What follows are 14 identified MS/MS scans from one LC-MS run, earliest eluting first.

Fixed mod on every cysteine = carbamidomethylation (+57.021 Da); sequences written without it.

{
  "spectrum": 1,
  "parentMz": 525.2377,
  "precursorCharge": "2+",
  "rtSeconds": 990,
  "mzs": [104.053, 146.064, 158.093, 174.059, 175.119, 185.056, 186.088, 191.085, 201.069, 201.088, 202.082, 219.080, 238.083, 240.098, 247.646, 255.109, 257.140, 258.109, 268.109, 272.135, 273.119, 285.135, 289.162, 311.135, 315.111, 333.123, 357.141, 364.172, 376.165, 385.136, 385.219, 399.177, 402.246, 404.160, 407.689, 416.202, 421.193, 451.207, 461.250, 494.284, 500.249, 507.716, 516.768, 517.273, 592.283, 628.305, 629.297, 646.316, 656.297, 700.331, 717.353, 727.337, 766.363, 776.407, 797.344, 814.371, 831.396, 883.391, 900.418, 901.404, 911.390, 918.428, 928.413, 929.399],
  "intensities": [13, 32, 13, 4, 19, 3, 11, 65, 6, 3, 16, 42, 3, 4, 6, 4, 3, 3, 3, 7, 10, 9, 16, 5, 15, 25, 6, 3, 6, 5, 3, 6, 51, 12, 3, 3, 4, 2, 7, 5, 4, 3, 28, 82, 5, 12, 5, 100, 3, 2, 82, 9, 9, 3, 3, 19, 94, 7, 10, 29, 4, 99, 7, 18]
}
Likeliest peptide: MSNAEDLNR, 99%
Calculated monoisotopic mass: 1048.4608 Da
Order taken from the database: none
Identified fragments:
104.053: imm. M
158.093: y1-NH3
175.119: y1
186.088: internal NA
191.085: a2
201.069: b2-H2O
201.088: internal AE
202.082: internal SN
219.080: b2
255.109: internal SNA-H2O
272.135: y2-NH3
273.119: internal SNA
289.162: y2
315.111: b3-H2O
333.123: b3
376.165: a4
385.219: y3-NH3
402.246: y3
404.160: b4
407.689: y7-NH3++
416.202: y7++
451.207: y8-NH3++
500.249: y4-NH3
517.273: y4
628.305: y5-H2O
646.316: y5
700.331: y6-NH3
717.353: y6
814.371: y7-NH3
831.396: y7
900.418: y8-H2O
901.404: y8-NH3
918.428: y8

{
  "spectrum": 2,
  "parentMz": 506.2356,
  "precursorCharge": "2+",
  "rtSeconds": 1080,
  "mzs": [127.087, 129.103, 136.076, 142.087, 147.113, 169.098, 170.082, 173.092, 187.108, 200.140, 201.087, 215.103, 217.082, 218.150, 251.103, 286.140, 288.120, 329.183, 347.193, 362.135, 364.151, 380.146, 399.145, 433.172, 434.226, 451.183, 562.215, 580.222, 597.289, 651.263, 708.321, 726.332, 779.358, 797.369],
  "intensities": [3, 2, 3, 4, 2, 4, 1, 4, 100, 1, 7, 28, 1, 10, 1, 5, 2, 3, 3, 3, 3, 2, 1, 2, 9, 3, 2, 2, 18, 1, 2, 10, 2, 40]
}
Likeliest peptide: DVAEYSEAK, 99%
Calculated monoisotopic mass: 1010.4557 Da
Order taken from the database: D1-V2
Identified fragments:
129.103: y1-H2O
136.076: imm. Y
147.113: y1
173.092: internal AE-CO
187.108: a2
200.140: y2-H2O
201.087: internal AE
215.103: b2
217.082: internal SE
218.150: y2
251.103: internal YS
286.140: b3
288.120: internal SEA
329.183: y3-H2O
347.193: y3
362.135: internal EYS-H2O
364.151: internal AEY
380.146: internal EYS
434.226: y4
451.183: internal AEYS
597.289: y5
708.321: y6-H2O
726.332: y6
779.358: y7-H2O
797.369: y7

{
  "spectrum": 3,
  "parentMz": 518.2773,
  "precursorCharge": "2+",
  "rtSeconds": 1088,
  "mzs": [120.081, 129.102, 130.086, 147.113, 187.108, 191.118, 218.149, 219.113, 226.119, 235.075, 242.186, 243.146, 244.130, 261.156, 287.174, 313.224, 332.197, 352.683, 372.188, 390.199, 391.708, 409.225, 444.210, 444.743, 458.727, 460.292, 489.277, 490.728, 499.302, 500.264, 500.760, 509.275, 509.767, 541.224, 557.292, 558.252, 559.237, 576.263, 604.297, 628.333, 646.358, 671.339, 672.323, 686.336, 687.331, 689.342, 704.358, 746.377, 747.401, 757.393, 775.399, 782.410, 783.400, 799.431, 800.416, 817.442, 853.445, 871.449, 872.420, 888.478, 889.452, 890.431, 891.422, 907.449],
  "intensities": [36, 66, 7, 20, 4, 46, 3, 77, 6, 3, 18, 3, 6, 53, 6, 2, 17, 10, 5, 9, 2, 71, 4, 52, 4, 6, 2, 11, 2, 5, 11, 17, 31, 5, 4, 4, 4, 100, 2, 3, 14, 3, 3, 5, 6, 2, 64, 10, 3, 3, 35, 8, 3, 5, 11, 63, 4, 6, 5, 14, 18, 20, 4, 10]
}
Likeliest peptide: FALKGEENK, 99%
Calculated monoisotopic mass: 1034.5397 Da
Order taken from the database: G5-E6
Identified fragments:
120.081: imm. F
129.102: y1-H2O
130.086: y1-NH3
147.113: y1
191.118: a2
219.113: b2
242.186: internal LK
243.146: y2-H2O
244.130: y2-NH3
261.156: y2
313.224: internal ALK
332.197: b3
352.683: y6++
372.188: y3-H2O
390.199: y3
409.225: y7++
444.210: internal KGEE
444.743: y8++
460.292: b4
499.302: b5-H2O
509.275: precursor-H2O++
509.767: precursor-NH3++
558.252: y5-H2O
559.237: y5-NH3
576.263: y5
646.358: b6
687.331: y6-NH3
704.358: y6
747.401: a7
757.393: b7-H2O
775.399: b7
799.431: y7-H2O
800.416: y7-NH3
817.442: y7
871.449: y8-NH3
872.420: b8-NH3
888.478: y8

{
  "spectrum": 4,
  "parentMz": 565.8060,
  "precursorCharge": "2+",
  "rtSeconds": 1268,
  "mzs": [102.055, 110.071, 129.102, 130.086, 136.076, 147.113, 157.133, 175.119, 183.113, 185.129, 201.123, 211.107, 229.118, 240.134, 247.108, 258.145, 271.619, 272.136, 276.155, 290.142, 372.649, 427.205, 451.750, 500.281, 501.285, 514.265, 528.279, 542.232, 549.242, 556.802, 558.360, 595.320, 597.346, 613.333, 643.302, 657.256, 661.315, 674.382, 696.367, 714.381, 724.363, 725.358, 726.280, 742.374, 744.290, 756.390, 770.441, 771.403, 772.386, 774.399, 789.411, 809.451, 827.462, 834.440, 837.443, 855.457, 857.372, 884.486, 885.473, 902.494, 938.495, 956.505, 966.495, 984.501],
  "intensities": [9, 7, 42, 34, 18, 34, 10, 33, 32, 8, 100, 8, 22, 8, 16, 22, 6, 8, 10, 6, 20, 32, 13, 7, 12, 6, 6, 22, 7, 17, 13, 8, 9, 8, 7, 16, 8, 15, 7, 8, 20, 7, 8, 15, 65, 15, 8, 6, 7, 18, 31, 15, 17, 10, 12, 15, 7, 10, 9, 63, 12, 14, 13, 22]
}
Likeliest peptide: EVIDRELEK, 99%
Calculated monoisotopic mass: 1129.5979 Da
Order taken from the database: none
Identified fragments:
102.055: a1
129.102: y1-H2O
130.086: y1-NH3
147.113: y1
201.123: a2
211.107: b2-H2O
229.118: b2
258.145: y2-H2O
272.136: internal DR
276.155: y2
451.750: y7++
501.285: y8++
514.265: internal IDRE
528.279: internal RELE
556.802: precursor-H2O++
595.320: b5-H2O
613.333: b5
674.382: y5
714.381: a6
724.363: b6-H2O
742.374: b6
771.403: y6-H2O
772.386: y6-NH3
789.411: y6
827.462: a7
837.443: b7-H2O
855.457: b7
884.486: y7-H2O
885.473: y7-NH3
902.494: y7
956.505: a8
966.495: b8-H2O
984.501: b8

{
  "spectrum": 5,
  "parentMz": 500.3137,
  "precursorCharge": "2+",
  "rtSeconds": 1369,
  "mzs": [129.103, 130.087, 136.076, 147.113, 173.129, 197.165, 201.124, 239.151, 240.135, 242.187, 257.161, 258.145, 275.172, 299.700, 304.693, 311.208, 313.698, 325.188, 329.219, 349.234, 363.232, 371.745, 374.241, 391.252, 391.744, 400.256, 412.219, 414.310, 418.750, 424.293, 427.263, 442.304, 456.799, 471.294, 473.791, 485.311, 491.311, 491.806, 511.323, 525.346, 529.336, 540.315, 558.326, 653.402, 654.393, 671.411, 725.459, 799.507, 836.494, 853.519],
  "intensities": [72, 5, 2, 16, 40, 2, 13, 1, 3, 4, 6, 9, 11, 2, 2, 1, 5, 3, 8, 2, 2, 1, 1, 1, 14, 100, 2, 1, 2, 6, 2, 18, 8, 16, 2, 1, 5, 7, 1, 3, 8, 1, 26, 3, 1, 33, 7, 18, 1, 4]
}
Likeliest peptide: SLKLSPVQK, 99%
Calculated monoisotopic mass: 998.6124 Da
Order taken from the database: none
Identified fragments:
129.103: y1-H2O
130.087: y1-NH3
147.113: y1
173.129: a2
201.124: b2
242.187: internal LK
257.161: y2-H2O
258.145: y2-NH3
275.172: y2
304.693: b6-H2O++
311.208: b3-H2O
313.698: b6++
325.188: internal PVQ
329.219: b3
363.232: b7++
374.241: y3
391.252: y7-H2O++
391.744: y7-NH3++
400.256: y7++
412.219: internal SPVQ
414.310: a4
418.750: b8-NH3++
424.293: b4-H2O
427.263: b8++
442.304: b4
456.799: y8++
471.294: y4
491.311: precursor-H2O++
491.806: precursor-NH3++
511.323: b5-H2O
529.336: b5
540.315: y5-H2O
558.326: y5
653.402: y6-H2O
671.411: y6
725.459: b7
799.507: y7
836.494: b8-NH3
853.519: b8

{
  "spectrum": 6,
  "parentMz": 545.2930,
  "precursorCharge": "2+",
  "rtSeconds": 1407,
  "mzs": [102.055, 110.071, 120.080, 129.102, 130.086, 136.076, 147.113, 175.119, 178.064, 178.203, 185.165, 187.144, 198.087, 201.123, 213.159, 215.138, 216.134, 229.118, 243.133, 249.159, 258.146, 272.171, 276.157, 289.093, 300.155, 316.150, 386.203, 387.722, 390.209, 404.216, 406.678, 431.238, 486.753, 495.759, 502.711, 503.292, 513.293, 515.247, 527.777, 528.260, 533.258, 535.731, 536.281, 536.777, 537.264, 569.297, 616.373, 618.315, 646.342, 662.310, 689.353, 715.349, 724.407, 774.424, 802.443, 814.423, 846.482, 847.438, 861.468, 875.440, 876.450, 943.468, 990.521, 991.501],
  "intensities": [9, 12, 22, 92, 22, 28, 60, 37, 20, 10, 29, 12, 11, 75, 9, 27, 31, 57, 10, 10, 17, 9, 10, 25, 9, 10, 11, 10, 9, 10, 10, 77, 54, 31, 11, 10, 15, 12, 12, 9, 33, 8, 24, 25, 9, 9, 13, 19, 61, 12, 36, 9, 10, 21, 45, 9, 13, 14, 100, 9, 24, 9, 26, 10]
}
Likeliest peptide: VESKIEQEK, 99%
Calculated monoisotopic mass: 1088.5714 Da
Order taken from the database: none
Identified fragments:
102.055: imm. E
129.102: y1-H2O
130.086: y1-NH3
147.113: y1
201.123: a2
215.138: internal IE-CO
216.134: internal SK
229.118: b2
243.133: internal IE
258.146: y2-H2O
276.157: y2
316.150: b3
386.203: y3-H2O
387.722: y6++
404.216: y3
431.238: y7++
486.753: y8-H2O++
495.759: y8++
515.247: y4-H2O
533.258: y4
536.777: precursor-NH3++
646.342: y5
814.423: b7
861.468: y7
943.468: b8
990.521: y8

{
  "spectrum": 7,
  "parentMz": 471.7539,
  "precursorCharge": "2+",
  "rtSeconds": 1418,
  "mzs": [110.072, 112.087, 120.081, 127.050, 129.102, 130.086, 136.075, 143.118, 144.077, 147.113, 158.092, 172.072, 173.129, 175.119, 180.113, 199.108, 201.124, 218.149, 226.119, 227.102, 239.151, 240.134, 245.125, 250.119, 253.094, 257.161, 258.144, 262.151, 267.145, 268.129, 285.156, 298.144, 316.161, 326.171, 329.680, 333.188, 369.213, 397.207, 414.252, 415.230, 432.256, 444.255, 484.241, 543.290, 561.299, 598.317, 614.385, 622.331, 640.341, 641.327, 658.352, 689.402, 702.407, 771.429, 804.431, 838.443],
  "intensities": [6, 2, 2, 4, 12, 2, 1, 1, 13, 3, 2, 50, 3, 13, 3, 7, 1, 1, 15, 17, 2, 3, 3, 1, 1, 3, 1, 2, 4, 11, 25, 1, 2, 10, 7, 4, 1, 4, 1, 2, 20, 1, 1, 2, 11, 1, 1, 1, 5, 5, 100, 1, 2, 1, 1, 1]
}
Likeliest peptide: NGIPEVASR, 99%
Calculated monoisotopic mass: 941.4930 Da
Order taken from the database: N1-G2
Identified fragments:
112.087: imm. R-NH3
144.077: a2
158.092: y1-NH3
172.072: b2
175.119: y1
199.108: internal PE-CO
227.102: internal PE
240.134: internal VAS-H2O
245.125: y2-NH3
257.161: a3
258.144: internal VAS
262.151: y2
267.145: b3-H2O
268.129: b3-NH3
285.156: b3
316.161: y3-NH3
326.171: internal PEV
329.680: y6++
333.188: y3
397.207: internal GIPE
415.230: y4-NH3
432.256: y4
484.241: internal PEVAS
543.290: y5-H2O
561.299: y5
640.341: y6-H2O
641.327: y6-NH3
658.352: y6
771.429: y7

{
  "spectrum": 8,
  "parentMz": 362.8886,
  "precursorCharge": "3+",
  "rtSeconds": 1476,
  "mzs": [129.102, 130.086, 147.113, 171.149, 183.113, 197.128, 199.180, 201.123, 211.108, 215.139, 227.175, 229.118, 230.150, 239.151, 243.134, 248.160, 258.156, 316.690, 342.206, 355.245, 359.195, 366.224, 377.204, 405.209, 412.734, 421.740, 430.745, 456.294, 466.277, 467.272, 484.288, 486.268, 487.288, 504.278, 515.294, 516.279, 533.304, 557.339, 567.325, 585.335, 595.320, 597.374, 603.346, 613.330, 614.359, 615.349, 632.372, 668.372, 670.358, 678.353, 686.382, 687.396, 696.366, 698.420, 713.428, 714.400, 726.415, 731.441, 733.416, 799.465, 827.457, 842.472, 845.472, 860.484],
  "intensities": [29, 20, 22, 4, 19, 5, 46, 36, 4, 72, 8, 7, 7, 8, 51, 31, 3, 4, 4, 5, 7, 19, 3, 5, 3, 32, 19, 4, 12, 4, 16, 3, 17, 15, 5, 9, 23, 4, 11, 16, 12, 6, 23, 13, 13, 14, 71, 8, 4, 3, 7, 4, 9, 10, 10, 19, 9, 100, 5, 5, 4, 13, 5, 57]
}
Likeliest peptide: ILEVVRETK, 99%
Calculated monoisotopic mass: 1085.6445 Da
Order taken from the database: none
Identified fragments:
129.102: y1-H2O
130.086: y1-NH3
147.113: y1
199.180: a2
201.123: internal EV-CO
211.108: internal EV-H2O
215.139: internal LE-CO
227.175: b2
229.118: internal EV
230.150: y2-H2O
243.134: internal LE
248.160: y2
316.690: y5++
355.245: internal VVR
359.195: y3-H2O
366.224: y6++
377.204: y3
421.740: y7-H2O++
430.745: y7++
484.288: internal EVVR
486.268: internal VRET
487.288: y8++
515.294: y4-H2O
516.279: y4-NH3
533.304: y4
614.359: y5-H2O
615.349: y5-NH3
632.372: y5
713.428: y6-H2O
731.441: y6
842.472: y7-H2O
860.484: y7

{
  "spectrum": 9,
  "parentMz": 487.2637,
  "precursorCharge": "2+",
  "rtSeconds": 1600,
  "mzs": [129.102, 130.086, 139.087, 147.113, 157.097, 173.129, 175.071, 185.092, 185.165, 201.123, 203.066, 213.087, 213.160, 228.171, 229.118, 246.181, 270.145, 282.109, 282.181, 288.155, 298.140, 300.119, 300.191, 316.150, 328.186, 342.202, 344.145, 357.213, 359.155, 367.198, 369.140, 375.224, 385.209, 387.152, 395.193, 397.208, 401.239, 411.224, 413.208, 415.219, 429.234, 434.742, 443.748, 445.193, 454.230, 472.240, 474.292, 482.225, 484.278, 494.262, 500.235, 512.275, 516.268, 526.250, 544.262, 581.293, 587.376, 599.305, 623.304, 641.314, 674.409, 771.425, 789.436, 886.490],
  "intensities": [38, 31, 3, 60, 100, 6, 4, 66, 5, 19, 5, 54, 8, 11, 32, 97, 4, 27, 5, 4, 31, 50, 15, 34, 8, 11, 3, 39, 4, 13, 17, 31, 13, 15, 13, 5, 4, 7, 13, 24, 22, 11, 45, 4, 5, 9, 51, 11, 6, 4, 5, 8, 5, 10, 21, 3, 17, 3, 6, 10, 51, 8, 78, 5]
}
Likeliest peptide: SPDSIVEVK, 99%
Calculated monoisotopic mass: 972.5128 Da
Order taken from the database: none
Identified fragments:
129.102: y1-H2O
130.086: y1-NH3
147.113: y1
157.097: a2
173.129: internal SI-CO
175.071: internal DS-CO
185.092: b2
185.165: internal IV-CO
201.123: internal SI
203.066: internal DS
213.087: internal PD
213.160: internal IV
228.171: y2-H2O
229.118: internal VE
246.181: y2
282.109: b3-H2O
282.181: internal SIV-H2O
298.140: internal DSI-H2O
300.119: b3
300.191: internal SIV
316.150: internal DSI
328.186: internal VEV
342.202: internal IVE
357.213: y3-H2O
359.155: a4
369.140: b4-H2O
375.224: y3
387.152: b4
415.219: internal DSIV
429.234: internal SIVE
434.742: y8-H2O++
443.748: y8++
472.240: a5
474.292: y4
482.225: b5-H2O
500.235: b5
512.275: internal PDSIV
581.293: b6-H2O
587.376: y5
599.305: b6
641.314: internal PDSIVE
674.409: y6
771.425: y7-H2O
789.436: y7
886.490: y8

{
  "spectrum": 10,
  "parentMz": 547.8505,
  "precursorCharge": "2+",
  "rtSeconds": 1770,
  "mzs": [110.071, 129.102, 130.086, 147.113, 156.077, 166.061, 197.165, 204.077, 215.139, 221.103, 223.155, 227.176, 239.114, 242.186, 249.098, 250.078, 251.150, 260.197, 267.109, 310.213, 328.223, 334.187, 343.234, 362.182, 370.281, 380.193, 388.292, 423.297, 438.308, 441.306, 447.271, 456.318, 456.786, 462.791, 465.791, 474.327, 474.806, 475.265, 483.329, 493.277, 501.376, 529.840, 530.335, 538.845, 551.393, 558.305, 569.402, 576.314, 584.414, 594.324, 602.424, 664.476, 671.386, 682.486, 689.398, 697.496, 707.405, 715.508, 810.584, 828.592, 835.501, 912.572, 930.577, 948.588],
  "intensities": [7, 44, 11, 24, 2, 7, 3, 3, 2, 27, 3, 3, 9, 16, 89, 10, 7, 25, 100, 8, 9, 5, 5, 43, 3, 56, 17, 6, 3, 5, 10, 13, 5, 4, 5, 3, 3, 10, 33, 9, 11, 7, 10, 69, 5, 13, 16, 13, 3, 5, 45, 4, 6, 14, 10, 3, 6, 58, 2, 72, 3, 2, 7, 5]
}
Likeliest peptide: EHLITLKLK, 99%
Calculated monoisotopic mass: 1093.6859 Da
Order taken from the database: none
Identified fragments:
110.071: imm. H
129.102: y1-H2O
130.086: y1-NH3
147.113: y1
215.139: internal IT
223.155: internal HL-CO
227.176: internal LI
239.114: a2
242.186: y2-H2O
249.098: b2-H2O
251.150: internal HL
260.197: y2
267.109: b2
310.213: internal LIT-H2O
328.223: internal LIT
343.234: internal TLK
362.182: b3-H2O
370.281: y3-H2O
380.193: b3
388.292: y3
441.306: internal LITL
456.318: internal ITLK
465.791: b8-H2O++
474.327: y8-H2O++
475.265: b4-H2O
483.329: y8++
493.277: b4
501.376: y4
538.845: precursor-H2O++
576.314: b5-H2O
584.414: y5-H2O
594.324: b5
602.424: y5
689.398: b6-H2O
697.496: y6-H2O
707.405: b6
715.508: y6
810.584: y7-H2O
828.592: y7
835.501: b7
930.577: b8-H2O
948.588: b8

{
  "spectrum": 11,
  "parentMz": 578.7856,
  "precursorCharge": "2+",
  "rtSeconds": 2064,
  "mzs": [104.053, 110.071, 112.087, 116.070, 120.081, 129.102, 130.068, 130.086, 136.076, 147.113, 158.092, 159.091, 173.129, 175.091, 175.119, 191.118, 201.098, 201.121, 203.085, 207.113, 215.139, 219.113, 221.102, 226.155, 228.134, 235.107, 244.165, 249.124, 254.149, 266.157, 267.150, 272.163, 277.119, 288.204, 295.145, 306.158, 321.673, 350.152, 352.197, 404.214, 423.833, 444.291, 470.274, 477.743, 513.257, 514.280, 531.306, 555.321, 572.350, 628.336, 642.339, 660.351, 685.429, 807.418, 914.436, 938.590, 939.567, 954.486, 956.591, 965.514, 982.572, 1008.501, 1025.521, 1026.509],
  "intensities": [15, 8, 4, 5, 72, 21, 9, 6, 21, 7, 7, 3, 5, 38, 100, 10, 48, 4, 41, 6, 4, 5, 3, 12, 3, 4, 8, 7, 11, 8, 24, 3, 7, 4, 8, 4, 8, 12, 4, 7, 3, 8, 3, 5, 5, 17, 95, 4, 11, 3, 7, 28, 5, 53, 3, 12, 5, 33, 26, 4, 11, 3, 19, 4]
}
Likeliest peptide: MAFFEPKMR, 99%
Calculated monoisotopic mass: 1155.5569 Da
Order taken from the database: P6-K7
Identified fragments:
104.053: imm. M
112.087: imm. R-NH3
120.081: imm. F
158.092: y1-NH3
175.091: a2
175.119: y1
191.118: internal AF-CO
203.085: b2
219.113: internal AF
226.155: internal PK
249.124: internal FE-CO
266.157: y4++
267.150: internal FF-CO
277.119: internal FE
295.145: internal FF
306.158: y2
321.673: y5-H2O++
350.152: b3
404.214: y6++
477.743: y7++
514.280: y4-NH3
531.306: y4
642.339: y5-H2O
660.351: y5
807.418: y6
954.486: y7
1008.501: y8-NH3
1025.521: y8

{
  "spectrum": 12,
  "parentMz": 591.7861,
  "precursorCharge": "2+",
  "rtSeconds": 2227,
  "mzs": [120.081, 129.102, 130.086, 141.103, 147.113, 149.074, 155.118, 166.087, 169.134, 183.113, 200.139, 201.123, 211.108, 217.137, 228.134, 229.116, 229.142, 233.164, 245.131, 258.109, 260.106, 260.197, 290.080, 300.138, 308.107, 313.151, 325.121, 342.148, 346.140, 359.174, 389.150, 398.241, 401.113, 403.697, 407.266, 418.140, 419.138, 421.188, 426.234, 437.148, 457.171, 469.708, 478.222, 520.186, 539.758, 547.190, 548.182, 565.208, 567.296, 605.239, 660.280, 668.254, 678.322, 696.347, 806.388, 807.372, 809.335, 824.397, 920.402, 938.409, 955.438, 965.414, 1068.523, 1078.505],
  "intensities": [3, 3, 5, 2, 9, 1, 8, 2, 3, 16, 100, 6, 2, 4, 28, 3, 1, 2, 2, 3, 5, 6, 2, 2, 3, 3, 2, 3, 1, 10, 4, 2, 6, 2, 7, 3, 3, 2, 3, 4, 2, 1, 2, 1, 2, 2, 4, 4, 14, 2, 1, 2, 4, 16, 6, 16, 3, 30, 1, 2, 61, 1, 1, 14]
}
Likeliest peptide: NLMQECFIK, 99%
Calculated monoisotopic mass: 1181.5573 Da
Order taken from the database: Q4-E5
Identified fragments:
120.081: imm. F
129.102: y1-H2O
130.086: y1-NH3
147.113: y1
200.139: a2
211.108: b2-NH3
217.137: internal LM-CO
228.134: b2
245.131: internal LM
258.109: internal QE
260.106: internal MQ
260.197: y2
290.080: internal EC
308.107: internal CF
342.148: b3-NH3
359.174: b3
389.150: internal MQE
403.697: y6-H2O++
407.266: y3
418.140: internal QEC
419.138: internal ECF-H2O
421.188: internal CFI
437.148: internal ECF
469.708: y7-NH3++
478.222: y7++
565.208: internal QECF
567.296: y4
678.322: y5-H2O
806.388: y6-H2O
807.372: y6-NH3
824.397: y6
938.409: y7-NH3
955.438: y7
1068.523: y8

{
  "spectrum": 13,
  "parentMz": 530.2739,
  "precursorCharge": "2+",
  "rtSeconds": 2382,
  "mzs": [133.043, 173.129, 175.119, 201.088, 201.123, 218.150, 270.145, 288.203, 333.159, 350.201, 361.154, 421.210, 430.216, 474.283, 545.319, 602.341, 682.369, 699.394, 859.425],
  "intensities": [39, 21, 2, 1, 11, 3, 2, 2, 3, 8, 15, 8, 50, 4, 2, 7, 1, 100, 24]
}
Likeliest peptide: SLCPGAWLR, 99%
Calculated monoisotopic mass: 1058.5331 Da
Order taken from the database: S1-L2
Identified fragments:
133.043: imm. C(cam)
173.129: a2
175.119: y1
201.123: b2
288.203: y2
333.159: a3
350.201: y6++
361.154: b3
430.216: y7++
474.283: y3
545.319: y4
602.341: y5
682.369: y6-NH3
699.394: y6
859.425: y7

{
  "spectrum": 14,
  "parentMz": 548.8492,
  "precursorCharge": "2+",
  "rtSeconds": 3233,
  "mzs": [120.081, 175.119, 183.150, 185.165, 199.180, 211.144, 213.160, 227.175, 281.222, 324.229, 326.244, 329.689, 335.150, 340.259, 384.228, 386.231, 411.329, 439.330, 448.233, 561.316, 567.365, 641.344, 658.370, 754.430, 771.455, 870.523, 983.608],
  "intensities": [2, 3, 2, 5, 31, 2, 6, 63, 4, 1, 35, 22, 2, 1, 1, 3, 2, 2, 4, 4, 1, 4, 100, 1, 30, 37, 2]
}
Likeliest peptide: LLVLPLLCR, 99%
Calculated monoisotopic mass: 1095.6838 Da
Order taken from the database: none
Identified fragments:
175.119: y1
183.150: internal LP-CO
185.165: internal LV-CO
199.180: a2
211.144: internal LP
213.160: internal LV
227.175: b2
324.229: internal LPL
326.244: b3
329.689: y5++
335.150: y2
386.231: y6++
439.330: b4
448.233: y3
561.316: y4
641.344: y5-NH3
658.370: y5
754.430: y6-NH3
771.455: y6
870.523: y7
983.608: y8

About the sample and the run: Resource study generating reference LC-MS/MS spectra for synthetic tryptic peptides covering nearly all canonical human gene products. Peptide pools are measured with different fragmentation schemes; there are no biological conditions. The sample: run type: standard. The peptide ions were fragmented by HCD. Sample: chemically synthesised peptides.